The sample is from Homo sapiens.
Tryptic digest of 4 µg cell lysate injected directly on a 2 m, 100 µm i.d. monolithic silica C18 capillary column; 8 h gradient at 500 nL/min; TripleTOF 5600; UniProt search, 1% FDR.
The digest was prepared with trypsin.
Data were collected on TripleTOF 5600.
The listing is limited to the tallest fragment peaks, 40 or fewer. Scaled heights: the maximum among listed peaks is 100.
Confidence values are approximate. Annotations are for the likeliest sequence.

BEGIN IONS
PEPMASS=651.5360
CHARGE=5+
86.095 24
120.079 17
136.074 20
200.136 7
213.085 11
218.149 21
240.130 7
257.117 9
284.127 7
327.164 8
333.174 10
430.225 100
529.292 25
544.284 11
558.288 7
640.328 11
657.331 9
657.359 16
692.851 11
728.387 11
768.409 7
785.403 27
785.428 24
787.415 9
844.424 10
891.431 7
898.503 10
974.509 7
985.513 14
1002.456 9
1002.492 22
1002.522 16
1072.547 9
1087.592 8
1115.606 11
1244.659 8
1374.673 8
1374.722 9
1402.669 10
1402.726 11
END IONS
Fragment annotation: y4 at 430.225 | y8 at 785.403 | y5 at 529.292 | L/I immonium at 86.095 | b9 at 1002.492 | y2 at 218.149 | Y immonium at 136.074 | F immonium at 120.079 | y6 at 657.359 | y10 at 985.513 | y7 at 728.387 | b10 at 1115.606 | b13-H2O²⁺ at 692.851 | y6-NH3 at 640.328 | PD internal at 213.085 | b13 at 1402.669 | y9 at 898.503 | y3 at 333.174 | b12-H2O²⁺ at 657.331 | b7 at 787.415 | y11 at 1072.547 | b16-H2O²⁺ at 891.431 | y2-H2O at 200.136 | b10²⁺ at 558.288
Matches:
#1 ASLDRPFTNLESAFYSIVGLSSLGAQVPDAK, 90%
Modifications: none
Chemical formula: C146H229N37O47
Calculated mass: 3252.6667 Da
Error: -7.1 ppm
Explained intensity: 72%
Bond coverage: 14 of 30
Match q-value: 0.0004
Taxon: Homo sapiens
Neutral mass: 3252.644 Da
Residues the ladder does not order: A1-F7, T8-N9, E11-A13, F14-L20, A30-K31